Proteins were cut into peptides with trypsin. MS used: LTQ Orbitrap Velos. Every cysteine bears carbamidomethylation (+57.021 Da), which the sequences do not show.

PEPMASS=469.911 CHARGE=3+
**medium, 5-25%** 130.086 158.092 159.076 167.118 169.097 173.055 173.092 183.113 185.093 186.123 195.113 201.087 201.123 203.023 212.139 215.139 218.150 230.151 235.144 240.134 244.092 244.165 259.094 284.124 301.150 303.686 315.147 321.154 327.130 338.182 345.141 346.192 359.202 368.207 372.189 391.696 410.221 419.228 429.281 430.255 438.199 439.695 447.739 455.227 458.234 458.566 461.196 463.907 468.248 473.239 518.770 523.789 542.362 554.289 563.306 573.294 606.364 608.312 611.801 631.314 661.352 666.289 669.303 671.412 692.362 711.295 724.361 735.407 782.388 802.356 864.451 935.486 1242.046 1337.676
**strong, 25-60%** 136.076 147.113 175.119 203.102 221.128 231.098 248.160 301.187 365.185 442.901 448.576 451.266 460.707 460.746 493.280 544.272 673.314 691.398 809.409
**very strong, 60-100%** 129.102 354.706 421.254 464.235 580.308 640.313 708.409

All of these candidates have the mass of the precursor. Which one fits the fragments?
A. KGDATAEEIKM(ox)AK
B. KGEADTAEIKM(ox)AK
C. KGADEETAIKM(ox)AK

(A)
The matched b and y ions number 23 for A, 14 for B and 13 for C.

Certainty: firm, 99%
Fragment matches:
mz,ion
464.235,p-NH3+++
129.102,y1-H2O
640.313,y12++
448.576,p-CH4SO+++
493.280,y4
365.185,y3
147.113,y1
544.272,b6
301.187,y3-CH4SO
673.314,b7
802.356,b8
303.686,y5++
606.364,y5
554.289,y10++
429.281,y4-CH4SO
735.407,y6
608.312,y12-CH4SO++
455.227,b5-H2O
284.124,b3-NH3
359.202,y6-H2O++
218.150,y2
186.123,b2
201.123,y2-NH3
518.770,y9++
864.451,y7
935.486,y8
301.150,b3
473.239,b5
244.092,internal-GDA
611.801,y11++
671.412,y6-CH4SO
130.086,y1-NH3
169.097,b2-NH3
468.248,y8++
463.907,p-H2O+++
368.207,y6++
345.141,internal-GDAT
372.189,b4
631.314,b12++
542.362,y5-CH4SO